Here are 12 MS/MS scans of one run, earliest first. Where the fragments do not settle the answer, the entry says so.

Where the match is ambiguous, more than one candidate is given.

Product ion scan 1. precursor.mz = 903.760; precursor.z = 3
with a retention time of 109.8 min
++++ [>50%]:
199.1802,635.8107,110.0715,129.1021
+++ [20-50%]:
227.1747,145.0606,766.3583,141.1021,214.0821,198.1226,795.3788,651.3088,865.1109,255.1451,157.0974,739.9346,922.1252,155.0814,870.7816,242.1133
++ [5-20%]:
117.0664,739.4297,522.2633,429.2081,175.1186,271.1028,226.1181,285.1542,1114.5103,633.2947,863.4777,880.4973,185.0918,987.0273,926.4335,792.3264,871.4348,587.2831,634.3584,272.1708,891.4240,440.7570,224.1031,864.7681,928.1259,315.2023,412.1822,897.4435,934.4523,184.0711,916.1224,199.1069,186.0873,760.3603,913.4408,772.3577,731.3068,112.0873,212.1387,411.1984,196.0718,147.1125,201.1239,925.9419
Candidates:
  IISPGSSTPSSTRS(ph)PPPGRDESYPR selected as M+1, probability 65%
  IISPGSSTPS(ph)STRSPPPGRDESYPR selected as M+1, probability 5%
  IISPGSSTPSS(ph)TRSPPPGRDESYPR selected as M+1, probability 5%
  something else, probability 25%
Precursor neutral mass: 2708.258 Da (M+1 peak)
Peak labels under the best match:
* 112.0873 = imm(R-NH3)
* 175.1186 = y1+
* 199.1802 = a2+
* 224.1031 = internal SPG-H2O
* 227.1747 = b2+
* 242.1133 = internal SPG
* 255.1451 = y2-NH3+
* 272.1708 = y2+
* 522.2633 = y4+
* 587.2831 = y10++
* 633.2947 = y5-H2O+
* 635.8107 = y11++
* 651.3088 = y5+
* 934.4523 = y17-H3PO4++

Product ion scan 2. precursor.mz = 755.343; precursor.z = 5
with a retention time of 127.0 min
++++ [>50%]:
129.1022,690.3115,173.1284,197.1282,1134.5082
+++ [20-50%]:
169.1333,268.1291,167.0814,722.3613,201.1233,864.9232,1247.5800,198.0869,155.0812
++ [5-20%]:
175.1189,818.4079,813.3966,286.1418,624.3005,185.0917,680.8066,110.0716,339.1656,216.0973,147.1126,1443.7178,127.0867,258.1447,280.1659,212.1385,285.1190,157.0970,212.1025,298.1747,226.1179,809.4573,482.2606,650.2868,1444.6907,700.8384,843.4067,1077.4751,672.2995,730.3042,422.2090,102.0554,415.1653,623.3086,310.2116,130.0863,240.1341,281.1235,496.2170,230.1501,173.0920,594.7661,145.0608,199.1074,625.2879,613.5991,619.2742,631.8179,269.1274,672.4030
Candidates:
  KTSIKS(ph)HMSGS(ph)PGPGGSNTAPSTPVIGGSDKPGMEEK selected as M+2, probability 25%
  KTS(ph)IKSHMSGS(ph)PGPGGSNTAPSTPVIGGSDKPGMEEK selected as M+2, probability 20%
  KTSIKSHMS(ph)GS(ph)PGPGGSNTAPSTPVIGGSDKPGMEEK selected as M+2, probability 20%
  KTSIKS(ph)HMS(ph)GSPGPGGSNTAPSTPVIGGSDKPGMEEK selected as M+2, probability 5%
  something else, probability 30%
Precursor neutral mass: 3771.679 Da (M+2 peak)
Peak labels under the best match:
* 102.0554 = imm(E)
* 110.0716 = imm(H)
* 129.1022 = y1-H2O+
* 130.0863 = y1-NH3+
* 147.1126 = y1+
* 212.1025 = internal GPG
* 212.1385 = b2-H2O+
* 230.1501 = b2+
* 258.1447 = y2-H2O+
* 268.1291 = internal PST-H2O
* 280.1659 = internal TPV-H2O
* 286.1418 = internal PST
* 298.1747 = internal TPV
* 310.2116 = internal PVI
* 415.1653 = internal PGME
* 482.2606 = internal PSTPV
* 496.2170 = internal SIKS(ph)
* 624.3005 = y12++
* 672.2995 = y6-H2O+
* 680.8066 = b13-H3PO4++
* 690.3115 = y6+
* 722.3613 = y14++
* 818.4079 = y7+
* 864.9232 = y17++
* 1077.4751 = y10+
* 1134.5082 = y11+
* 1247.5800 = y12+
* 1443.7178 = y14+

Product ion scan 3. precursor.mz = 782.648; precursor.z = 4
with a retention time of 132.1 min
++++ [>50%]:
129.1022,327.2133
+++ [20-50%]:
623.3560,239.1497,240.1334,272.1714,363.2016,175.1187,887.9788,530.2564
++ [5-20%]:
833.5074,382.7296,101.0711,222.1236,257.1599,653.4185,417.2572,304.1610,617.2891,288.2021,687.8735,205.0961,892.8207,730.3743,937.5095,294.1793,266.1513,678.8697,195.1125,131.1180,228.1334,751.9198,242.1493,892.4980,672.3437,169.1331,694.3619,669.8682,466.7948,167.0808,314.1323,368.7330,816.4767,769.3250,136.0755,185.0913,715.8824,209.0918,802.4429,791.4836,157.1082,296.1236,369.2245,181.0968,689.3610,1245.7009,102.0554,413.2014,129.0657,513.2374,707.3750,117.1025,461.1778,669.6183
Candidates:
  KPGPSGPSES(ph)PKAASDIWKPVLSIDTEPR selected as M+1, probability 25%
  KPGPSGPSESPKAASDIWKPVLS(ph)IDTEPR selected as M+1, probability 15%
  KPGPSGPSESPKAAS(ph)DIWKPVLSIDTEPR selected as M+1, probability 10%
  KPGPSGPS(ph)ESPKAASDIWKPVLSIDTEPR selected as M+1, probability 5%
  something else, probability 45%
Precursor neutral mass: 3126.563 Da (M+1 peak)
Peak labels under the best match:
* 102.0554 = imm(E)
* 157.1082 = y1-H2O+
* 175.1187 = y1+
* 266.1513 = b3-NH3+
* 272.1714 = y2+
* 363.2016 = b4-NH3+
* 617.2891 = y5+
* 730.3743 = y6+

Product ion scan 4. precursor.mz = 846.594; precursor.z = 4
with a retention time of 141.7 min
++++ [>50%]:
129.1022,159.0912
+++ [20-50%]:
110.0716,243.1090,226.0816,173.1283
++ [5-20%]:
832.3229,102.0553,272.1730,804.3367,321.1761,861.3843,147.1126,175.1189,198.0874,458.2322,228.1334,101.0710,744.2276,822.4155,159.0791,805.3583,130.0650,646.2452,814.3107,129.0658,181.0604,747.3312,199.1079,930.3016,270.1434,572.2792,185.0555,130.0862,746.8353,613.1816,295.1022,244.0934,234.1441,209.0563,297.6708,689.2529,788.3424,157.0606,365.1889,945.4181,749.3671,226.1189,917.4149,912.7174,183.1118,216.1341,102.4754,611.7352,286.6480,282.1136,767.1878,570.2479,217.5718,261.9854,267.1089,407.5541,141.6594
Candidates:
  KSDS(ph)DMWINQS(ph)SSLDSSTSSQEHLNHSSK selected as M+1, probability 10%
  KSDS(ph)DMWINQSS(ph)SLDSSTSSQEHLNHSSK selected as M+1, probability 10%
  KSDS(ph)DMWINQSSS(ph)LDSSTSSQEHLNHSSK selected as M+1, probability 10%
  KSDS(ph)DMWINQSSSLDS(ph)STSSQEHLNHSSK selected as M+1, probability 5%
  something else, probability 65%
Precursor neutral mass: 3382.347 Da (M+1 peak)
Peak labels under the best match:
* 101.0710 = imm(Q)
* 102.0553 = imm(E)
* 110.0716 = imm(H)
* 129.1022 = y1-H2O+
* 130.0862 = y1-NH3+
* 147.1126 = y1+
* 159.0912 = imm(W)
* 199.1079 = b2-NH3+
* 216.1341 = b2+
* 234.1441 = y2+
* 286.6480 = y5++
* 321.1761 = y3+
* 458.2322 = y4+
* 572.2792 = y5+
* 613.1816 = b5+
* 646.2452 = b6-H3PO4+
* 744.2276 = b6+
* 822.4155 = y7+
* 832.3229 = b7-H3PO4+
* 930.3016 = b7+
* 945.4181 = b8-H3PO4+

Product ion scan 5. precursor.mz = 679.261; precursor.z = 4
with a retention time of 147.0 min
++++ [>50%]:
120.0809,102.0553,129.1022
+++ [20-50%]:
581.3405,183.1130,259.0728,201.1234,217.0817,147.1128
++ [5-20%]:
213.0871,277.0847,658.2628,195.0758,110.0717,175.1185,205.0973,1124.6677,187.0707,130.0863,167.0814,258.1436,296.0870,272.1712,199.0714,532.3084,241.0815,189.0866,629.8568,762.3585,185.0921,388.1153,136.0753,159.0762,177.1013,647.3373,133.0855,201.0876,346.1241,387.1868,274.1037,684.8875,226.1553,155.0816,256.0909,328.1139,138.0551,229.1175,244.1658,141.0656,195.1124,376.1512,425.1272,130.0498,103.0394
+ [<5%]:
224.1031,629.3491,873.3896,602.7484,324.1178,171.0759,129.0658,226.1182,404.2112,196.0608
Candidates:
  FGESEEVEM(ox)EVES(ph)DEEDDKQEK selected as M+1, probability 85%
  something else, probability 15%
Calculated monoisotopic mass: 2712.0157 Da | Explained intensity: 43% | Precursor neutral mass: 2713.015 Da (M+1 peak) | Residues whose order the peaks leave open: F1-G2, E3-E16, Q20-E21
Peak labels:
* 102.0553 = imm(E)
* 120.0809 = imm(F)
* 129.1022 = y1-H2O+
* 130.0863 = y1-NH3+
* 147.1128 = y1+
* 177.1013 = a2+
* 205.0973 = b2+
* 256.0909 = internal GES-H2O
* 258.1436 = y2-H2O+
* 274.1037 = internal GES
* 328.1139 = internal ESE-H2O
* 346.1241 = internal ESE
* 376.1512 = internal VEM(ox)
* 387.1868 = y3-NH3+
* 404.2112 = y3+
* 532.3084 = y4+
* 602.7484 = y10-H3PO4++
* 647.3373 = y5+
* 762.3585 = y6+
* 873.3896 = y7-H2O+

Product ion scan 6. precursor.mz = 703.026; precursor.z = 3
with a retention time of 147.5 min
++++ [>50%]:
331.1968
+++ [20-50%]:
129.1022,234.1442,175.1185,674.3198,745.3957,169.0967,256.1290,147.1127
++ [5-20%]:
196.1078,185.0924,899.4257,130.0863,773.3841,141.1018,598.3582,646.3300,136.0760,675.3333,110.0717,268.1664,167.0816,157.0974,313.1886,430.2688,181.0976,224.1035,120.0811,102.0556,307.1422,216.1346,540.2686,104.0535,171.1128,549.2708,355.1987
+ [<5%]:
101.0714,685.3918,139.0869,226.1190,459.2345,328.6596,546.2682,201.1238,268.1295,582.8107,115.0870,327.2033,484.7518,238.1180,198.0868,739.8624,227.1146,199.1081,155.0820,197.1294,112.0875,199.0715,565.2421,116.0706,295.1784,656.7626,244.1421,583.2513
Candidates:
  SRGGTSQVGS(ph)PTLLSPAVPSK selected as M+1, probability 90%
  SRGGTSQVGSPT(ph)LLSPAVPSK selected as M+1, probability 5%
Calculated monoisotopic mass: 2105.0518 Da | Explained intensity: 74% | Precursor neutral mass: 2106.056 Da (M+1 peak) | Residues whose order the peaks leave open: S1-R2, G3-T5, G9-L14, P16-A17
Peak labels under the best match:
* 101.0714 = imm(Q)
* 112.0875 = imm(R-NH3)
* 129.1022 = y1-H2O+
* 130.0863 = y1-NH3+
* 141.1018 = internal PA-CO
* 147.1127 = y1+
* 157.0974 = y3-H2O++
* 167.0816 = internal SP-H2O
* 169.0967 = internal PA
* 171.1128 = internal AV
* 181.0976 = internal PT-H2O
* 185.0924 = internal SP
* 197.1294 = internal VP
* 199.1081 = internal PT
* 201.1238 = internal LS
* 216.1346 = y2-H2O+
* 227.1146 = b2-NH3+
* 234.1442 = y2+
* 238.1180 = internal SPA-H2O
* 244.1421 = b2+
* 256.1290 = internal SPA
* 268.1664 = internal PAV
* 313.1886 = y3-H2O+
* 328.6596 = b7-H2O++
* 331.1968 = y3+
* 355.1987 = internal SPAV
* 430.2688 = y4+
* 459.2345 = b5+
* 546.2682 = b6+
* 549.2708 = b12-H3PO4++
* 598.3582 = y6+
* 646.3300 = a7+
* 674.3198 = b7+
* 685.3918 = y7+
* 745.3957 = a8+
* 773.3841 = b8+
* 899.4257 = b10-H3PO4+

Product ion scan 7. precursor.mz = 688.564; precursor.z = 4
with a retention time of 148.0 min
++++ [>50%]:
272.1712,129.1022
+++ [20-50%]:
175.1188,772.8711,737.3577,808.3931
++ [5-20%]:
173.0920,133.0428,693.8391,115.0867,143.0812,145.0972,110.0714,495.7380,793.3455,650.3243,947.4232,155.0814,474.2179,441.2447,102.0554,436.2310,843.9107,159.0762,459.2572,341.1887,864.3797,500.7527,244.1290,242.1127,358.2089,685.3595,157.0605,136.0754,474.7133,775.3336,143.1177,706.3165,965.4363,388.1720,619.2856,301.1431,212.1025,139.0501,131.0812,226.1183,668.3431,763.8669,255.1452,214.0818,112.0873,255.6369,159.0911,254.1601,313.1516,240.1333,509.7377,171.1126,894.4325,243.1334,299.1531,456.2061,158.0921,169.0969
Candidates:
  KASATC(cam)SSATAAASSGLEEWTSRS(ph)PR selected as M+2, probability 95%
Calculated monoisotopic mass: 2748.2174 Da | Explained intensity: 76% | Precursor neutral mass: 2750.227 Da (M+2 peak) | Residues whose order the peaks leave open: K1-A4, A11-S24
Peak labels:
* 102.0554 = imm(E)
* 112.0873 = imm(R-NH3)
* 115.0867 = internal AA-CO
* 131.0812 = internal AS-CO
* 133.0428 = imm(C(cam))
* 143.0812 = internal AA
* 143.1177 = internal GL-CO
* 145.0972 = internal AT-CO
* 155.0814 = internal AT-H2O
* 158.0921 = y1-NH3+
* 159.0762 = internal AS
* 159.0911 = imm(W)
* 171.1126 = internal GL
* 173.0920 = internal AT
* 175.1188 = y1+
* 226.1183 = internal ATA-H2O
* 243.1334 = internal LE
* 244.1290 = internal ATA
* 254.1601 = y2-H2O+
* 255.1452 = y2-NH3+
* 272.1712 = y2+
* 301.1431 = b6-H2O++
* 358.2089 = b4+
* 388.1720 = b8-H2O++
* 436.2310 = y7-H3PO4++
* 441.2447 = b5-H2O+
* 459.2572 = b5+
* 474.2179 = b10-H2O++
* 474.7133 = b10-NH3++
* 500.7527 = y8-H3PO4++
* 509.7377 = b11-H2O++
* 619.2856 = b6+
* 650.3243 = y11-H3PO4++
* 693.8391 = y12-H3PO4++
* 706.3165 = b7+
* 737.3577 = y13-H3PO4++
* 772.8711 = y14-H3PO4++
* 775.3336 = b8-H2O+
* 793.3455 = b8+
* 808.3931 = y15-H3PO4++
* 843.9107 = y16-H3PO4++
* 864.3797 = b9+
* 894.4325 = y17-H3PO4++
* 947.4232 = b10-H2O+
* 965.4363 = b10+

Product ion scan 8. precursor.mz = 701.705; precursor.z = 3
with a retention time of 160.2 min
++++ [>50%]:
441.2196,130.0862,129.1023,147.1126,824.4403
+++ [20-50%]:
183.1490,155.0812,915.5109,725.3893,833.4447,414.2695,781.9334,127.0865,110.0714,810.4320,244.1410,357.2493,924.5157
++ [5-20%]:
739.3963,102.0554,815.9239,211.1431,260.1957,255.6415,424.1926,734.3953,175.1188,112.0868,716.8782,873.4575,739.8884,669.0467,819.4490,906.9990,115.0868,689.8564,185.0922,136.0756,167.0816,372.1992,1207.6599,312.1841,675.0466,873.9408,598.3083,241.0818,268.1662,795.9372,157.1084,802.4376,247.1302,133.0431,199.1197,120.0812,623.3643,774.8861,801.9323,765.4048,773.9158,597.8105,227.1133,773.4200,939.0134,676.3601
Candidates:
  RSQS(ph)PINC(cam)IRPSVLGPLK selected as M+1, probability 99%
Calculated monoisotopic mass: 2101.0867 Da | Explained intensity: 61% | Precursor neutral mass: 2102.093 Da (M+1 peak) | Residues whose order the peaks leave open: R1-S2, S4-L14
Peak labels:
* 112.0868 = imm(R-NH3)
* 127.0865 = internal GP-CO
* 129.1023 = y1-H2O+
* 130.0862 = y1-NH3+
* 133.0431 = imm(C(cam))
* 147.1126 = y1+
* 155.0812 = internal GP
* 167.0816 = internal PS-H2O
* 183.1490 = internal PI-CO
* 185.0922 = internal PS
* 211.1431 = internal PI
* 227.1133 = b2-NH3+
* 244.1410 = b2+
* 260.1957 = y2+
* 268.1662 = internal LGP
* 357.2493 = y3+
* 372.1992 = b3+
* 414.2695 = y4+
* 441.2196 = b4-H3PO4+
* 597.8105 = b10-H3PO4++
* 598.3083 = b10-H3PO4++ M+1
* 689.8564 = b12-H3PO4++
* 739.3963 = b13-H3PO4++
* 765.4048 = b7-H3PO4+
* 795.9372 = b14-H3PO4++
* 824.4403 = b15-H3PO4++
* 924.5157 = y17-H3PO4++

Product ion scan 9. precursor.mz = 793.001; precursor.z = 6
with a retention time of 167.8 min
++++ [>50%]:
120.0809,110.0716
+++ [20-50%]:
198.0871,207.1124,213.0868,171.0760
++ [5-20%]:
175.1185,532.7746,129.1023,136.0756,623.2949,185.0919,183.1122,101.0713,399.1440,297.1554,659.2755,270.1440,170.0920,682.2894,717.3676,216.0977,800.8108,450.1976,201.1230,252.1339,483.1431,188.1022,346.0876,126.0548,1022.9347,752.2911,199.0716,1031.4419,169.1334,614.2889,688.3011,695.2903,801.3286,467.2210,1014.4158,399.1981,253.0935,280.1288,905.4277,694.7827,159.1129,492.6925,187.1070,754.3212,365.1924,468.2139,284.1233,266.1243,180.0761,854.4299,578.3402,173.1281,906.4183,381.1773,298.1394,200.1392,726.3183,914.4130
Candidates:
  QSVTSFPDADAFHHQVHDDDLLS(ph)S(ph)SEEEC(cam)KDRERPMYGR selected as M+2, probability 10%
  QSVTSFPDADAFHHQVHDDDLLS(ph)SS(ph)EEEC(cam)KDRERPMYGR selected as M+2, probability 10%
  QSVTSFPDADAFHHQVHDDDLLSS(ph)S(ph)EEEC(cam)KDRERPMYGR selected as M+2, probability 10%
  QSVTS(ph)FPDADAFHHQVHDDDLLSSS(ph)EEEC(cam)KDRERPMYGR selected as M+2, probability 5%
  something else, probability 65%
Precursor neutral mass: 4751.962 Da (M+2 peak)
Peak labels under the best match:
* 101.0713 = a1+
* 110.0716 = imm(H)
* 120.0809 = imm(F)
* 136.0756 = imm(Y)
* 175.1185 = y1+
* 188.1022 = a2+
* 198.0871 = b2-H2O+
* 199.0716 = b2-NH3+
* 216.0977 = b2+
* 284.1233 = internal PDA
* 297.1554 = b3-H2O+
* 298.1394 = b3-NH3+
* 346.0876 = internal DDD
* 365.1924 = internal HQV
* 532.7746 = y8++
* 623.2949 = y5+
* 1031.4419 = b10-NH3+

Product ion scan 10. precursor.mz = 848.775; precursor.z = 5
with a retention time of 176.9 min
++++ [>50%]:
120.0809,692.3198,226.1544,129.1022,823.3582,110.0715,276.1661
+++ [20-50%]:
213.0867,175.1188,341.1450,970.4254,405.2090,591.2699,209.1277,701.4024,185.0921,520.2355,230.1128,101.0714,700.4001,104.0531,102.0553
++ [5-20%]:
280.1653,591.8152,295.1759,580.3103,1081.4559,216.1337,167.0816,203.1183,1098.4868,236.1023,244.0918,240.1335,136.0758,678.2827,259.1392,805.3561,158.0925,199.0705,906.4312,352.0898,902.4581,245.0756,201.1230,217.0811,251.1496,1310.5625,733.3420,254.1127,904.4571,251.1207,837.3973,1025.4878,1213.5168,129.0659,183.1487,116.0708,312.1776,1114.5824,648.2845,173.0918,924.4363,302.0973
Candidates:
  KPS(ph)GLN(deam)GEAS(ph)KSQEMVHLVNKESSETPDQFMTADETR selected as M+1, probability 75%
  something else, probability 25%
Precursor neutral mass: 4238.839 Da (M+1 peak)
Peak labels:
* 101.0714 = imm(Q)
* 102.0553 = imm(E)
* 104.0531 = imm(M)
* 110.0715 = imm(H)
* 120.0809 = imm(F)
* 158.0925 = y1-NH3+
* 173.0918 = internal TA
* 175.1188 = y1+
* 185.0921 = internal PD-CO
* 199.0705 = internal ES-H2O
* 209.1277 = b2-NH3+
* 213.0867 = internal PD
* 216.1337 = internal KS
* 217.0811 = internal ES
* 226.1544 = b2+
* 244.0918 = internal DQ
* 245.0756 = internal DE
* 251.1496 = internal HL
* 259.1392 = y2-NH3+
* 276.1661 = y2+
* 295.1759 = b3-H3PO4+
* 302.0973 = internal N(deam)GE
* 341.1450 = internal PDQ
* 405.2090 = y3+
* 520.2355 = y4+
* 580.3103 = b6-H3PO4+
* 591.2699 = y5+
* 678.2827 = b6+
* 692.3198 = y6+
* 805.3561 = y7-H2O+
* 823.3582 = y7+
* 970.4254 = y8+
* 1081.4559 = y9-NH3+
* 1098.4868 = y9+
* 1213.5168 = y10+
* 1310.5625 = y11+

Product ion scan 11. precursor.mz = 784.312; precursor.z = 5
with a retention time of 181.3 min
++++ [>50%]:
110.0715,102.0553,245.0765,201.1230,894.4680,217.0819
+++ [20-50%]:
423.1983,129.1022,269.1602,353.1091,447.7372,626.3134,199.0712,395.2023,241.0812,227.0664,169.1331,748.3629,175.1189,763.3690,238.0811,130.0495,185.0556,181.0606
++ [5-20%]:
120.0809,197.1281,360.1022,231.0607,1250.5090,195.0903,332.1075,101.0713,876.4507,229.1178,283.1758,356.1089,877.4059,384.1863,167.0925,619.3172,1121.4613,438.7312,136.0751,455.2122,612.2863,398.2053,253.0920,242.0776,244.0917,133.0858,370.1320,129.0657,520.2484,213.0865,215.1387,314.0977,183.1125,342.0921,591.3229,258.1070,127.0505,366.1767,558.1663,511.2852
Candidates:
  DLGHPVEEEDELES(ph)GDQEDEDDESEDPGKDLDHI selected as M+1, probability 55%
  DLGHPVEEEDELESGDQEDEDDES(ph)EDPGKDLDHI selected as M+1, probability 35%
Precursor neutral mass: 3916.524 Da (M+1 peak)
Peak labels under the best match:
* 101.0713 = imm(Q)
* 102.0553 = imm(E)
* 110.0715 = imm(H)
* 201.1230 = a2+
* 229.1178 = b2+
* 269.1602 = y2+
* 283.1758 = internal PGK
* 314.0977 = internal DES-H2O
* 332.1075 = internal DES
* 342.0921 = internal DED-H2O
* 360.1022 = internal DED
* 366.1767 = y3-H2O+
* 384.1863 = y3+
* 395.2023 = a4+
* 398.2053 = internal DPGK
* 423.1983 = b4+
* 438.7312 = y8-H2O++
* 447.7372 = y8++
* 455.2122 = internal PVEE
* 511.2852 = internal PGKDL
* 520.2484 = b5+
* 591.3229 = a6+
* 619.3172 = b6+
* 626.3134 = internal PGKDLD
* 748.3629 = b7+
* 876.4507 = y8-H2O+
* 877.4059 = b8+
* 894.4680 = y8+
* 1121.4613 = b10+
* 1250.5090 = b11+

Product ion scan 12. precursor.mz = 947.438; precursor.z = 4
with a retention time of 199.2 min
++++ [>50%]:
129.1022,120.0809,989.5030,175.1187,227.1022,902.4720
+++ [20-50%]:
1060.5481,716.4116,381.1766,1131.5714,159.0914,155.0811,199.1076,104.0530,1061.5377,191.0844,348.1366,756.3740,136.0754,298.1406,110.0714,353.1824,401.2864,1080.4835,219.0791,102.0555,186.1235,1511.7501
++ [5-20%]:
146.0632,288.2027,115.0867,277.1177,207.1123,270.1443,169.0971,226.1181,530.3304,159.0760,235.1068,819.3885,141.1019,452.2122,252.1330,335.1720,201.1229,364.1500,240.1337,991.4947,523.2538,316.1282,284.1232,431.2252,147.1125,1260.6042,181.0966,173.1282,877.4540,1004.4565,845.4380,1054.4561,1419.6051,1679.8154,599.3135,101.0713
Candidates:
  MSFEILRGS(ph)DGEDSASGGKTPAPGPEAASGEWELLR selected as M+2, probability 50%
  MSFEILRGSDGEDS(ph)ASGGKTPAPGPEAASGEWELLR selected as M+2, probability 15%
  MSFEILRGSDGEDSASGGKT(ph)PAPGPEAASGEWELLR selected as M+2, probability 15%
  MSFEILRGSDGEDSAS(ph)GGKTPAPGPEAASGEWELLR selected as M+2, probability 10%
Precursor neutral mass: 3785.723 Da (M+2 peak)
Peak labels under the best match:
* 102.0555 = imm(E)
* 104.0530 = imm(M)
* 120.0809 = imm(F)
* 141.1019 = internal PA-CO
* 155.0811 = internal PG
* 159.0760 = internal SA
* 159.0914 = imm(W)
* 169.0971 = internal PA
* 175.1187 = y1+
* 181.0966 = internal TP-H2O
* 186.1235 = internal GK
* 191.0844 = a2+
* 199.1076 = internal TP
* 207.1123 = internal SF-CO
* 219.0791 = b2+
* 226.1181 = internal APG
* 227.1022 = internal PE
* 235.1068 = internal SF
* 252.1330 = internal PGP
* 270.1443 = internal TPA
* 277.1177 = internal FE
* 284.1232 = internal GPE
* 288.2027 = y2+
* 298.1406 = internal PEA
* 316.1282 = internal EW
* 348.1366 = b3-H2O+
* 364.1500 = internal SFE
* 381.1766 = internal PGPE
* 401.2864 = y3+
* 452.2122 = internal PGPEA
* 523.2538 = internal PGPEAA
* 530.3304 = y4+
* 716.4116 = y5+
* 756.3740 = y14++
* 845.4380 = y6+
* 877.4540 = b7+
* 902.4720 = y7+
* 989.5030 = y8+
* 1004.4565 = b20-H3PO4++
* 1060.5481 = y9+
* 1131.5714 = y10+
* 1260.6042 = y11+
* 1419.6051 = b13-H3PO4+
* 1511.7501 = y14+
* 1679.8154 = y16+

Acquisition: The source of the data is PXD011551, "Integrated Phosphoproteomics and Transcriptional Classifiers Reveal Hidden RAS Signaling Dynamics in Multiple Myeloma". Biological source: Homo sapiens. Sample conditions: health: multiple myeloma; strain: MM.1S; extract: phosphopeptide enrichment (Fe3+-IMAC). Proteolysis was carried out with trypsin. Run on Q Exactive Plus, fragmented with HCD.